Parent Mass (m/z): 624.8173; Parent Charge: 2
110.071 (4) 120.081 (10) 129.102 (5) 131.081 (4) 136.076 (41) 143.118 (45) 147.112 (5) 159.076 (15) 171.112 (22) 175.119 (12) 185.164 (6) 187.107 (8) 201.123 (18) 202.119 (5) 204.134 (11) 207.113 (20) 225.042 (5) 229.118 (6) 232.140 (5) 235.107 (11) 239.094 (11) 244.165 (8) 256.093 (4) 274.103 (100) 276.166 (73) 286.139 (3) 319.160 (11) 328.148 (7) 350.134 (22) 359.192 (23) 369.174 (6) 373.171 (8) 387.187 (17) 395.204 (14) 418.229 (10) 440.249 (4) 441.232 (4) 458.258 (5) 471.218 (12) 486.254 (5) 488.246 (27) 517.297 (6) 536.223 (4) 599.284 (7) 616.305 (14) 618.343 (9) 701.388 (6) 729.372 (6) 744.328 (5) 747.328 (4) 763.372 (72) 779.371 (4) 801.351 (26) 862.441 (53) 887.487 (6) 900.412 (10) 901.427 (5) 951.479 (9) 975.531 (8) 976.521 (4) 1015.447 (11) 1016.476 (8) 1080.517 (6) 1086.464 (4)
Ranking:
- TGDIVFQPDTR: high, 99%
Theoretical neutral mass: 1247.6146 Da
Precursor mass error: +4.3 ppm
Matched intensity: 53%
Bond coverage: 8 of 10
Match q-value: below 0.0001
Residues whose order the peaks leave open: T1-G2, P8-D9
Assignments: imm(F) 120.08, a2 131.08, b2 159.08, y1 175.12, internal DI-CO 201.12, internal DI 229.12, b3-H2O 256.09, b3 274.10, y2 276.17, internal GDI 286.14, a4 359.19, b4-H2O 369.17, b4 387.19, a5 458.26, y4-NH3 471.22, b5 486.25, y4 488.25, y5 616.31, y6 763.37, y7 862.44, y8 975.53

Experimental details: The digestion used trypsin. Mass spectrometer Q Exactive, fragmentation HCD.